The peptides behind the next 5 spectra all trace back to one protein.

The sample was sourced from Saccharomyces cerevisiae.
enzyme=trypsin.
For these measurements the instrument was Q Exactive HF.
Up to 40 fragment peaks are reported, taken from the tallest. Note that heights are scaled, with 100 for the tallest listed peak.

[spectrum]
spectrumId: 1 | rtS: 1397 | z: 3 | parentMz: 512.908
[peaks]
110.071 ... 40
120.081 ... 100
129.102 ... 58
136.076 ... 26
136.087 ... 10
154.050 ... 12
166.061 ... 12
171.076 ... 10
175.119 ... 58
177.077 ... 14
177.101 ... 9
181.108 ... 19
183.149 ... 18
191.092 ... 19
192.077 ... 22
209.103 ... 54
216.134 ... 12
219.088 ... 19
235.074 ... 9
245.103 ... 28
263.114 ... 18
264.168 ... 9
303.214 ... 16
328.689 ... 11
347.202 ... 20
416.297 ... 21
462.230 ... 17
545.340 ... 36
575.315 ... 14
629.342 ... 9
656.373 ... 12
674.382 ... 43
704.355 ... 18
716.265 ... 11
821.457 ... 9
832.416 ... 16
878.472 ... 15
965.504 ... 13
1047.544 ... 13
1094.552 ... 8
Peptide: AHSM(ox)ESGFEELKR, very high
Peak identities:
120.08 → F immonium
175.12 → y1
209.10 → b2
674.38 → y5
110.07 → H immonium
545.34 → y4
416.30 → y3
191.09 → b2-H2O
181.11 → a2
303.21 → y2
878.47 → y7
965.50 → y8
656.37 → y5-H2O
716.27 → b7
328.69 → y5-H2O 2+
264.17 → y4-H2O 2+
821.46 → y6
235.07 → SM(ox) internal
1094.55 → y9

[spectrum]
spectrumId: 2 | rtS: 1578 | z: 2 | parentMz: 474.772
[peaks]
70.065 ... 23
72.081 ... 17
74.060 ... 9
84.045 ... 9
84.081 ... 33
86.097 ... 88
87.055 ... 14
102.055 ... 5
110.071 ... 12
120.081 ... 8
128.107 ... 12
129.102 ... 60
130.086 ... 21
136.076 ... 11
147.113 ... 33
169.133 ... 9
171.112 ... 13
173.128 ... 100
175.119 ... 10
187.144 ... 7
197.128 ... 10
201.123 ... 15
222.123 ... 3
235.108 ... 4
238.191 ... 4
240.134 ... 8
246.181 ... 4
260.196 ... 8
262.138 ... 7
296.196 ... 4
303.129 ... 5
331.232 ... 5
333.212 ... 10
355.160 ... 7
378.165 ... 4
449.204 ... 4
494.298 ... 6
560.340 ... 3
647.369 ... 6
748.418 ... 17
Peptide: SLTSNISVK, very high
Peak identities:
173.13 → a2
86.10 → L/I immonium
129.10 → y1-H2O
147.11 → y1
84.08 → K-NH3 immonium
130.09 → y1-NH3
72.08 → V immonium
748.42 → y7
201.12 → b2
87.06 → N immonium
333.21 → y3
74.06 → T immonium
647.37 → y6
303.13 → TSN internal
246.18 → y2
560.34 → y5

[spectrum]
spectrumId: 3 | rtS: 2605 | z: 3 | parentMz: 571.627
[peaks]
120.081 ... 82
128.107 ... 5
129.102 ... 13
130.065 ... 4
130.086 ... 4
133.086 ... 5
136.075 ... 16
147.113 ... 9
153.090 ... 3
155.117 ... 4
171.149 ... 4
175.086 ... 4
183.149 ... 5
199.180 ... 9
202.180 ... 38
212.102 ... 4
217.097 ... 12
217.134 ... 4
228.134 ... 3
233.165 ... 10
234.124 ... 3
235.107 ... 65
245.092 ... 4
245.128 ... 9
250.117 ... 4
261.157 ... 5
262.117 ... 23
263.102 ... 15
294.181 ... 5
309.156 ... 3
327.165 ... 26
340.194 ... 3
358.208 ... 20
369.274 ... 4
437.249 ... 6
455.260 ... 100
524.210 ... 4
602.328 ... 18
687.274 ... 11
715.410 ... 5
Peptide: DFFNYPTILFPPNK, very high
Peak identities:
455.26 → y4
120.08 → F immonium
235.11 → a2
262.12 → FN internal
358.21 → y3
602.33 → y5
136.08 → Y immonium
263.10 → b2
129.10 → y1-H2O
687.27 → b5
147.11 → y1
245.13 → FP internal
437.25 → y4-H2O
715.41 → y6
261.16 → y2
217.13 → FP-CO internal
212.10 → PN internal
524.21 → b4
130.09 → y1-NH3
245.09 → b2-H2O
228.13 → y4 2+
309.16 → PPN internal
234.12 → FN-CO internal

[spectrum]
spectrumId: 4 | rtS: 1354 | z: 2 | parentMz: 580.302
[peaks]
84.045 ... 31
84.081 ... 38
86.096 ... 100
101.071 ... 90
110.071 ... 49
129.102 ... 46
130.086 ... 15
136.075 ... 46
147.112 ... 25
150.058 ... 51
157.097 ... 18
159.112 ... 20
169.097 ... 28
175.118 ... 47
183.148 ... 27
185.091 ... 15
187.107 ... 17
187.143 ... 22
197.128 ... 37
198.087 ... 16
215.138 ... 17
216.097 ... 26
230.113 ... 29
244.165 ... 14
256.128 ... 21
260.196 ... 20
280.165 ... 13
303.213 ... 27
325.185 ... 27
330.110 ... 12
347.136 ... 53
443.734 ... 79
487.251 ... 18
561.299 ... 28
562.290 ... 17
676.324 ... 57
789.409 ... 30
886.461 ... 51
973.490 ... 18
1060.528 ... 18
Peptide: VSSPLDEEKR, very high
Peak identities:
86.10 → L/I immonium
443.73 → y7 2+
676.32 → y5
886.46 → y7
175.12 → y1
84.08 → K-NH3 immonium
84.05 → E-H2O immonium
789.41 → y6
561.30 → y4
169.10 → b2-H2O
303.21 → y2
256.13 → b3-H2O
159.11 → a2
1060.53 → y9
487.25 → y8 2+
973.49 → y8
157.10 → SP-CO internal
187.11 → b2
185.09 → SP internal

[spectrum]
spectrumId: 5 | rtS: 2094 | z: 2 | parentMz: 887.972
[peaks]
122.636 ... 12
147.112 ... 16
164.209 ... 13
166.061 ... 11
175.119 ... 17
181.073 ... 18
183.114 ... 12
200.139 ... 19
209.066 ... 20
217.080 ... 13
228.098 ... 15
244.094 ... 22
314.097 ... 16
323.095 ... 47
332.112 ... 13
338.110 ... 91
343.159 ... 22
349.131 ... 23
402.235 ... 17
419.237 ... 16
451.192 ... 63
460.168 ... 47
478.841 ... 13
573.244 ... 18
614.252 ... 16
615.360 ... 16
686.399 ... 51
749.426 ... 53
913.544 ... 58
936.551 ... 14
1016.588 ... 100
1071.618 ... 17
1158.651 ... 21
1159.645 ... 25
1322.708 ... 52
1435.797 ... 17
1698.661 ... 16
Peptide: DTDQLSVPGLPHLAPSK, very high
Peak identities:
1016.59 → y10
749.43 → y7
460.17 → b4
573.24 → b5
402.24 → y4
314.10 → b3-H2O
615.36 → PGLPHL internal
147.11 → y1
419.24 → PHLA internal
332.11 → b3
217.08 → b2

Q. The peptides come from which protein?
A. Uncharacterized protein JIP4 (JIP4, Q03361).

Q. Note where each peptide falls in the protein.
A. VSSPLDEEKR (84-93), DFFNYPTILFPPNK (213-226), SLTSNISVK (571-579), AHSMESGFEELKR (647-659), DTDQLSVPGLPHLAPSK (770-786).

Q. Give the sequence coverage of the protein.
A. Of 876 residues, they cover 63 (7%).